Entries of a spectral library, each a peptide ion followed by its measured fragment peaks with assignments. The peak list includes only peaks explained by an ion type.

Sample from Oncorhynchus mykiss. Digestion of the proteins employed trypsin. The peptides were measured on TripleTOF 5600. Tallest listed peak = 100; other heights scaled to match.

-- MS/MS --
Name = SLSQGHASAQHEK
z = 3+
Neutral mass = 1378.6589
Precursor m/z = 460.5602
   peak_mz  Abundance        ion
   201.124         12         b2
   216.099          2 SQ internal
   258.144          2     y2-H2O
   267.110          3 HE internal
   276.156          3         y2
   410.175          5 SQGH internal
   413.218          4         y3
   538.249          3 y10-NH3 2+
   546.765          4     y10 2+
   581.772          2 y11-NH3 2+
   612.311          4         y5
   699.340         11         y6
   770.377         16         y7
   964.458          7         y9
  1161.532          5    y11-H2O
  1179.550        100        y11
  1292.640          5        y12
  1379.667         19     parent
Posterior probability: 0.99

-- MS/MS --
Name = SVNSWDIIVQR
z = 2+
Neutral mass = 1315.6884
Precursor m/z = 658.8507
   peak_mz  Abundance        ion
   202.082         11 NS internal
   286.151         10     y2-NH3
   301.149         11         b3
   303.179         13         y2
   402.246         38         y3
   515.331         42         y4
   628.415         56         y5
   743.439        100         y6
   929.518         67         y7
  1016.554         56         y8
  1113.566         18     y9-NH3
  1130.594         95         y9
Posterior probability: 0.99

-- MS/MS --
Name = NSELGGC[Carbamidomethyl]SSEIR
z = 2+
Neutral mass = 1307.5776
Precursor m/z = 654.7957
   peak_mz  Abundance        ion
   288.204         16         y2
   313.117         16     b3-H2O
   331.129         39         b3
   751.331         24         y6
   808.382         48         y7
   865.393        100         y8
   978.473         48         y9
  1107.520         47        y10
  1194.544         24        y11
Posterior probability: 0.99